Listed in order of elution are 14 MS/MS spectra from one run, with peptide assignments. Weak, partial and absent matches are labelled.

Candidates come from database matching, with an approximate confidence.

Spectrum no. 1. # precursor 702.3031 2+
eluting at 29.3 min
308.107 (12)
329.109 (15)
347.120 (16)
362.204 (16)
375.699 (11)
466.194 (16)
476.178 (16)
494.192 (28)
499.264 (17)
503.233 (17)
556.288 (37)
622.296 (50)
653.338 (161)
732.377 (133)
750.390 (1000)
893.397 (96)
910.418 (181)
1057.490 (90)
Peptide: GSSDFC(cam)PPGHNTK (confidence 0.99)
PTMs: carbamidomethylation on C6
Fragment matches: 362.204 (y3 +NTK); 499.264 (y4 +H); 556.288 (y5 +G); 653.338 (y6 +P); 750.390 (y7 +P); 375.699 (y7²⁺); 910.418 (y8 +C(cam)); 1057.490 (y9 +F); 347.120 (b4); 494.192 (b5 +F); 732.377 (y7-H2O); 893.397 (y8-NH3); 329.109 (b4-H2O); 476.178 (b5-H2O); 466.194 (a5); 308.107 (int. FC(cam)); 503.233 (int. PPGHN)

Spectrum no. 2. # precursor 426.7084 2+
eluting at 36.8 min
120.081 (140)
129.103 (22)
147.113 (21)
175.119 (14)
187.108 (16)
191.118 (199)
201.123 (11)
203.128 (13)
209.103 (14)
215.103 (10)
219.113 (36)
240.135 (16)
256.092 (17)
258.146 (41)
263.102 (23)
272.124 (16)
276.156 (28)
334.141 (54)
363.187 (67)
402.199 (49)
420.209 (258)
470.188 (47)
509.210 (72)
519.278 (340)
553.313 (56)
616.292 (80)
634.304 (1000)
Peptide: AFDVGSEK (confidence 0.99)
PTMs: none
Fragment matches: 147.113 (y1 +K); 276.156 (y2 +E); 363.187 (y3 +S); 420.209 (y4 +G); 519.278 (y5 +V); 634.304 (y6 +D); 219.113 (b2 +AF); 334.141 (b3 +D); 129.103 (y1-H2O); 258.146 (y2-H2O); 402.199 (y4-H2O); 616.292 (y6-H2O); 191.118 (a2); 187.108 (int. DV-CO); 215.103 (int. DV); 263.102 (int. FD); 272.124 (int. DVG); 120.081 (F immonium)

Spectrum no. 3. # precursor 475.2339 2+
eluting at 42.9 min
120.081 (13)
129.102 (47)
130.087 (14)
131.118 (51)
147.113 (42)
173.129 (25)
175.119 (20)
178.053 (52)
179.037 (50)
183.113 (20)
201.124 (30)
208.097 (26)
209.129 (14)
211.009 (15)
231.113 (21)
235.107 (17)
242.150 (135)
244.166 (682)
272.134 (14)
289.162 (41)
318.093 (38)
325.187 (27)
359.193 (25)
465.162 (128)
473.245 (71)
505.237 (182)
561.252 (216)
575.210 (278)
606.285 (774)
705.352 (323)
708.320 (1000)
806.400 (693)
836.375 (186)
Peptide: IQFSDDPK (confidence 0.99)
PTMs: none
Fragment matches: 147.113 (y1 +K); 244.166 (y2 +P); 359.193 (y3 +D); 561.252 (y5 +SD); 708.320 (y6 +F); 836.375 (y7 +Q); 242.150 (b2 +IQ); 129.102 (y1-H2O); 130.087 (y1-NH3); 235.107 (int. FS); 318.093 (int. SDD); 465.162 (int. FSDD); 120.081 (F immonium)

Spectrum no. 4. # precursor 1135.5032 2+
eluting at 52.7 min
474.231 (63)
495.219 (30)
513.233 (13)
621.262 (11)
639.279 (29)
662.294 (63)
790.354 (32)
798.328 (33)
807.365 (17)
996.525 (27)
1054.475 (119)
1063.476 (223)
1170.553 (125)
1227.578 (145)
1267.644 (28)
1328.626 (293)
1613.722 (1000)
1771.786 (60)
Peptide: GSP(ox)GPSGTP(ox)GDTGPP(ox)GLQGMP(ox)GER (confidence 0.35)
Fragment matches: 474.231 (y4); 662.294 (y6 +GM); 790.354 (y7 +Q); 1170.553 (y11); 1227.578 (y12 +G); 1328.626 (y13 +T); 1613.722 (y16 +P(ox)GD); 807.365 (y16²⁺); 1771.786 (y18 +GT); 1063.476 (y22²⁺); 1054.475 (y22-H2O²⁺); 639.279 (b8-H2O); 513.233 (int. P(ox)GPSGT)

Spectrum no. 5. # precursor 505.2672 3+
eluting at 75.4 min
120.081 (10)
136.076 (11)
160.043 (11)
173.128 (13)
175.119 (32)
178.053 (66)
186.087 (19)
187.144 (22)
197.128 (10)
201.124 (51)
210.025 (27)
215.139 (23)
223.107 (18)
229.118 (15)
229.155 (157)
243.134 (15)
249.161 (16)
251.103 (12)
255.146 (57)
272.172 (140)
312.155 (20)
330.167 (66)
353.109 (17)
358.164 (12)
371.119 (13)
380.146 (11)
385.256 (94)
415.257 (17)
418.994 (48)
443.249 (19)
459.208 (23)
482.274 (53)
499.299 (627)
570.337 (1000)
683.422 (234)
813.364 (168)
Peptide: ITDIEN(deam)GSLANIPR (confidence 0.90)
PTMs: deamidation on N6
Fragment matches: 175.119 (y1 +R); 272.172 (y2 +P); 385.256 (y3 +I); 499.299 (y4 +N); 570.337 (y5 +A); 683.422 (y6 +L); 215.139 (b2 +IT); 330.167 (b3 +D); 443.249 (b4 +I); 255.146 (y2-NH3); 482.274 (y4-NH3); 197.128 (b2-H2O); 312.155 (b3-H2O); 813.364 (b8-H2O); 187.144 (a2); 415.257 (a4); 173.128 (int. SL-CO); 186.087 (int. AN); 201.124 (int. SL); 229.118 (int. DI); 243.134 (int. IE); 358.164 (int. DIE); 459.208 (int. TDIE)

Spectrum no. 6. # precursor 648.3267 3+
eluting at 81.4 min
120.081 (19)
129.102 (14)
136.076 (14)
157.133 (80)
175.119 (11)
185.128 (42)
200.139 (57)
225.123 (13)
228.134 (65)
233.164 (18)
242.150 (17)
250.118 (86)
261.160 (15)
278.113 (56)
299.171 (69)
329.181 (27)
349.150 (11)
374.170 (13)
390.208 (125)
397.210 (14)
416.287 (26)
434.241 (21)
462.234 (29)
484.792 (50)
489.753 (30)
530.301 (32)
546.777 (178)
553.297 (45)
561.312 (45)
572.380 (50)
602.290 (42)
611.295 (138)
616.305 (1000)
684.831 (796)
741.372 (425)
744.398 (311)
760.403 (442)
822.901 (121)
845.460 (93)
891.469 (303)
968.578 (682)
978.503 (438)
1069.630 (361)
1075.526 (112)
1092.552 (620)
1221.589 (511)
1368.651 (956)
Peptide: ALNYIFENSFKPEAGSR (confidence 0.99)
PTMs: none
Fragment matches: 175.119 (y1 +R); 390.208 (y4 +AGS); 616.305 (y6 +PE); 744.398 (y7 +K); 891.469 (y8 +F); 978.503 (y9 +S); 489.753 (y9²⁺); 546.777 (y10²⁺ +N); 1221.589 (y11 +E); 611.295 (y11²⁺); 1368.651 (y12 +F); 684.831 (y12²⁺); 741.372 (y13²⁺ +I); 822.901 (y14²⁺ +Y); 185.128 (b2 +AL); 299.171 (b3 +N); 462.234 (b4 +Y); 602.290 (y11-H2O²⁺); 157.133 (a2); 434.241 (a4); 200.139 (int. LN-CO); 228.134 (int. LN); 233.164 (int. IF-CO); 250.118 (int. NY-CO); 261.160 (int. IF); 278.113 (int. NY); 349.150 (int. NSF); 120.081 (F immonium); 136.076 (Y immonium)

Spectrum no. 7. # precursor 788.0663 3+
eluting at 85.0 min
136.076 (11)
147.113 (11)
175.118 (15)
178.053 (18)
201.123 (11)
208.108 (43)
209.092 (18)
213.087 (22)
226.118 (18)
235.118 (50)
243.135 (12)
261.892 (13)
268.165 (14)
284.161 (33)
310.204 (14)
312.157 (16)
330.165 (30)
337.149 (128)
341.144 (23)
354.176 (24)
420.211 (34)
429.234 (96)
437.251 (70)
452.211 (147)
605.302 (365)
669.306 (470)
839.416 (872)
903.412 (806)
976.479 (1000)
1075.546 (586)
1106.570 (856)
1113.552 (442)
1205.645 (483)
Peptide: QPQPN(deam)VSELVVGPLPHPSYM(ox)R (confidence 0.70)
Fragment matches: 175.118 (y1 +R); 669.306 (y5); 903.412 (y7 +PH); 452.211 (y7²⁺); 1113.552 (y9 +PL); 226.118 (b2 +QP); 354.176 (b3 +Q); 605.302 (y5-CH4SO); 839.416 (y7-CH4SO); 420.211 (y7-CH4SO²⁺); 1106.570 (y10-CH4SO); 1205.645 (y11-CH4SO); 208.108 (b2-H2O); 209.092 (b2-NH3); 337.149 (b3-NH3); 976.479 (b9-H2O); 1075.546 (b10-H2O); 213.087 (int. PN(deam)); 235.118 (int. PH); 243.135 (int. EL); 268.165 (int. GPL); 312.157 (int. PN(deam)V); 330.165 (int. SEL); 341.144 (int. QPN(deam)); 429.234 (int. VSEL); 136.076 (Y immonium)

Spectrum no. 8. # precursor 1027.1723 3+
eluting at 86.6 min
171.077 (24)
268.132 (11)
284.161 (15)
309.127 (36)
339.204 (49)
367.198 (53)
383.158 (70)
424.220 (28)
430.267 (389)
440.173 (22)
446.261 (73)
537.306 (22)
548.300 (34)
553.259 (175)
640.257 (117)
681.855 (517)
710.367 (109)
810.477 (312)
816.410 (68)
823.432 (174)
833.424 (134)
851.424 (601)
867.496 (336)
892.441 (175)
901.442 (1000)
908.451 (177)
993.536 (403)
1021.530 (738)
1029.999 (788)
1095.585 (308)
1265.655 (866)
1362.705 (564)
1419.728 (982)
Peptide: GIP(ox)GPVGEQGLP(ox)GSP(ox)GPDGPP(ox)GPMGPP(ox)GLP(ox)GLK (confidence 0.35)
Fragment matches: 430.267 (y4); 810.477 (y8); 867.496 (y9 +G); 1095.585 (y11 +PM); 548.300 (y11²⁺); 1265.655 (y13 +P(ox)G); 1362.705 (y14 +P); 681.855 (y14²⁺); 1419.728 (y15 +G); 710.367 (y15²⁺); 816.410 (y17²⁺ +PD); 901.442 (y19²⁺ +P(ox)G); 1029.999 (y22²⁺ +P(ox)GS); 284.161 (b3 +GIP(ox)); 537.306 (b6 +GPV); 851.424 (b9 +GEQ); 908.451 (b10 +G); 1021.530 (b11 +L); 892.441 (y19-H2O²⁺); 833.424 (b9-H2O); 823.432 (a9); 993.536 (a11); 171.077 (int. P(ox)G); 268.132 (int. P(ox)GP); 367.198 (int. P(ox)GPV); 383.158 (int. P(ox)GPD); 424.220 (int. P(ox)GPVG); 553.259 (int. P(ox)GPVGE)

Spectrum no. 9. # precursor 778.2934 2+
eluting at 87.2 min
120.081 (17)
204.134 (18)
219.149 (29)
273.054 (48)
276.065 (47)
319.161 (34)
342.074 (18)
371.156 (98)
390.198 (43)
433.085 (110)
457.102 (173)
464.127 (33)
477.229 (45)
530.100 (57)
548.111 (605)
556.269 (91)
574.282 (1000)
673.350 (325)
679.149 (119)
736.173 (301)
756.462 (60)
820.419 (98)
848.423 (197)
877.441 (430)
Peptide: C(pyrocam)EC(cam)DMGFVPSADGK (confidence 0.75)
Fragment matches: 204.134 (y2 +GK); 319.161 (y3 +D); 390.198 (y4 +A); 477.229 (y5 +S); 574.282 (y6 +P); 673.350 (y7 +V); 820.419 (y8 +F); 877.441 (y9 +G); 273.054 (b2 +C(pyrocam)E); 433.085 (b3 +C(cam)); 548.111 (b4 +D); 679.149 (b5 +M); 736.173 (b6 +G); 556.269 (y6-H2O); 530.100 (b4-H2O); 276.065 (int. C(cam)D); 371.156 (int. PSAD); 464.127 (int. C(cam)DMG); 120.081 (F immonium)

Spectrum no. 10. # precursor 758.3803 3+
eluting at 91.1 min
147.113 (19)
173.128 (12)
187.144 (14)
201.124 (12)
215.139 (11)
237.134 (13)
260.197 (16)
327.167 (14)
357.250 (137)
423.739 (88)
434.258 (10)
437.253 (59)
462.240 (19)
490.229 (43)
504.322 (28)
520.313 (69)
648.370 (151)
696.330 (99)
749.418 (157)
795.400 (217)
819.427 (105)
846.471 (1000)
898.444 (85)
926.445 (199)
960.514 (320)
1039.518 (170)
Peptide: DSSGVIHVMLNGSEPTGAYPIK as its M+1 isotope (confidence 0.95)
PTMs: none
Fragment matches: 147.113 (y1 +K); 260.197 (y2 +I); 357.250 (y3 +P); 520.313 (y4 +Y); 648.370 (y6 +GA); 749.418 (y7 +T); 846.471 (y8 +P); 423.739 (y8²⁺); 696.330 (b7); 795.400 (b8 +V); 926.445 (b9 +M); 1039.518 (b10 +L); 898.444 (a9); 237.134 (int. HV); 327.167 (int. PTGA); 490.229 (int. PTGAY)

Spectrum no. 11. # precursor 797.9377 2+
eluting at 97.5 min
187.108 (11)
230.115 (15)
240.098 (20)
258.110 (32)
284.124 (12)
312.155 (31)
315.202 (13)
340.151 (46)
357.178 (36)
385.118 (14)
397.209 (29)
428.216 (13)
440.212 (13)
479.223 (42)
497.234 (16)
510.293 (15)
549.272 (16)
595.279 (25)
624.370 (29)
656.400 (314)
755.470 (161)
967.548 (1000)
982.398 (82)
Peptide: QEVASLPDVPADLLK (confidence 0.90)
PTMs: none
Fragment matches: 656.400 (y6); 755.470 (y7 +V); 967.548 (y9 +PD); 258.110 (b2 +QE); 357.178 (b3 +V); 428.216 (b4 +A); 240.098 (b2-H2O); 340.151 (b3-NH3); 497.234 (b5-H2O); 230.115 (a2); 284.124 (int. PAD); 312.155 (int. PDV); 397.209 (int. PADL); 510.293 (int. PADLL); 595.279 (int. PDVPAD)

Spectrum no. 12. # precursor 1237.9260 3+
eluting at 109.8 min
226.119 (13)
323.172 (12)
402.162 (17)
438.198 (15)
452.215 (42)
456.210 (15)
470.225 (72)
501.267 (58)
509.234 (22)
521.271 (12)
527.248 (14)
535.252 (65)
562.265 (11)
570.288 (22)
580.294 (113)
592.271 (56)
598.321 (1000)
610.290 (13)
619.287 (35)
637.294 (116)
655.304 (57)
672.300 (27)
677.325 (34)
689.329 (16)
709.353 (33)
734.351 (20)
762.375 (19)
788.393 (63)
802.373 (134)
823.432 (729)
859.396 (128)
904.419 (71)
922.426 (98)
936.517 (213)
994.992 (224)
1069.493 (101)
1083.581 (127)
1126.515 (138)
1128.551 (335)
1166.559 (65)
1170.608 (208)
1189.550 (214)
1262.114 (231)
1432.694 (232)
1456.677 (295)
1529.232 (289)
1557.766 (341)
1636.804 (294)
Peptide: TGDAGPVGPP(ox)GP(ox)PGP(ox)PGP(ox)PGPPSAGFDFSFLPQPPQEK (confidence 0.20); or TGDAGPVGP(ox)PGPP(ox)GP(ox)PGP(ox)PGPPSAGFDFSFLPQPPQEK (confidence 0.05); or TGDAGPVGP(ox)PGP(ox)PGPP(ox)GP(ox)PGPPSAGFDFSFLPQPPQEK (confidence 0.05); or TGDAGPVGP(ox)PGP(ox)PGP(ox)PGPP(ox)GPPSAGFDFSFLPQPPQEK (confidence 0.05)
The peaks do not settle the modification site.
Fragment matches, assuming the first: 501.267 (y4); 598.321 (y5 +P); 823.432 (y7 +PQ); 936.517 (y8 +L); 1083.581 (y9 +F); 1170.608 (y10 +S); 1636.804 (y14); 994.992 (y18²⁺); 1128.551 (y21²⁺ +P(ox)PG); 1262.114 (y24²⁺ +P(ox)PG); 1529.232 (y30²⁺); 402.162 (b5); 655.304 (b8 +PVG); 922.426 (b11 +PP(ox)G); 1189.550 (b14 +P(ox)PG); 1456.677 (b17 +P(ox)PG); 709.353 (y6-NH3); 637.294 (b8-H2O); 734.351 (b9-H2O); 904.419 (b11-H2O); 226.119 (int. PQ); 323.172 (int. PQP); 438.198 (int. P(ox)GP(ox)PG); 452.215 (int. PPQE); 521.271 (int. PVGPP(ox)G); 535.252 (int. PP(ox)GP(ox)PG); 677.325 (int. PQPPQE)

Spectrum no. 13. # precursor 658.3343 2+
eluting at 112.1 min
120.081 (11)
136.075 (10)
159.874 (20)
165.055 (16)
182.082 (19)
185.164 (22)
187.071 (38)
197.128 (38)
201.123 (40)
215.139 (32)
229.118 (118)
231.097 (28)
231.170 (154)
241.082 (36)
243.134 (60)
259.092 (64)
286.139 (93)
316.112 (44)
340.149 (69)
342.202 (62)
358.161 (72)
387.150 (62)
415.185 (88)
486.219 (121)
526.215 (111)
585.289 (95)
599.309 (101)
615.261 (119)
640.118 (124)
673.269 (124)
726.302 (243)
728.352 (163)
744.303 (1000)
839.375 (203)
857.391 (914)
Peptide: EEVGEEAIVELV (confidence 0.99)
PTMs: none
Fragment matches: 231.170 (y2 +LV); 259.092 (b2 +EE); 358.161 (b3 +V); 415.185 (b4 +G); 673.269 (b6 +EE); 744.303 (b7 +A); 857.391 (b8 +I); 342.202 (y3-H2O); 241.082 (b2-H2O); 340.149 (b3-H2O); 526.215 (b5-H2O); 726.302 (b7-H2O); 839.375 (b8-H2O); 231.097 (a2); 187.071 (int. GE); 201.123 (int. EV-CO); 215.139 (int. EL-CO); 229.118 (int. EV); 243.134 (int. EL); 286.139 (int. EVG); 316.112 (int. GEE); 387.150 (int. GEEA)

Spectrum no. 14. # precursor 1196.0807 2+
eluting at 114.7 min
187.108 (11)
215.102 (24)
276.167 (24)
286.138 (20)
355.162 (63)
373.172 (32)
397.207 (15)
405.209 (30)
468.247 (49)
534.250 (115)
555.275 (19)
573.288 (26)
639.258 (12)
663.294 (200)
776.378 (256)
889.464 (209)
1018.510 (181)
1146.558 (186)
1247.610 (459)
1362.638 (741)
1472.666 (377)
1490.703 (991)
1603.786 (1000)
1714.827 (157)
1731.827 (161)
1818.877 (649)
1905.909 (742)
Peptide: DVASLSSQLQDTQELLQ(deam)EETR (confidence 0.99)
PTMs: deamidation on Q17
Fragment matches: 276.167 (y2 +TR); 405.209 (y3 +E); 534.250 (y4 +E); 663.294 (y5 +Q(deam)); 776.378 (y6 +L); 889.464 (y7 +L); 1018.510 (y8 +E); 1146.558 (y9 +Q); 1247.610 (y10 +T); 1362.638 (y11 +D); 1490.703 (y12 +Q); 1603.786 (y13 +L); 1731.827 (y14 +Q); 1818.877 (y15 +S); 1905.909 (y16 +S); 215.102 (b2 +DV); 286.138 (b3 +A); 373.172 (b4 +S); 573.288 (b6 +LS); 1472.666 (y12-H2O); 1714.827 (y14-NH3); 355.162 (b4-H2O); 468.247 (b5-H2O); 555.275 (b6-H2O); 187.108 (a2)

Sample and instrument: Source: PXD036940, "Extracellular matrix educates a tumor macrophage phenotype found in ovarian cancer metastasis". The origin of the sample is Homo sapiens. The study asks whether the tumor extracellular matrix directly educates tumor-associated macrophage phenotypes in ovarian cancer omental metastasis. Patient metastatic tissues were decellularized, and their ECM composition was profiled by ECM-focused proteomics; these profiles were grouped into ECM composition groups and related to disease score and immune cell counts. Monocytes were then cultured on the decellularized tissues. Sample details: clinical group: ovarian cancer metastasis; extract: ECM enrichment, urea solubilization, trypsin digest. enzyme=trypsin. The peptides were measured on Q Exactive.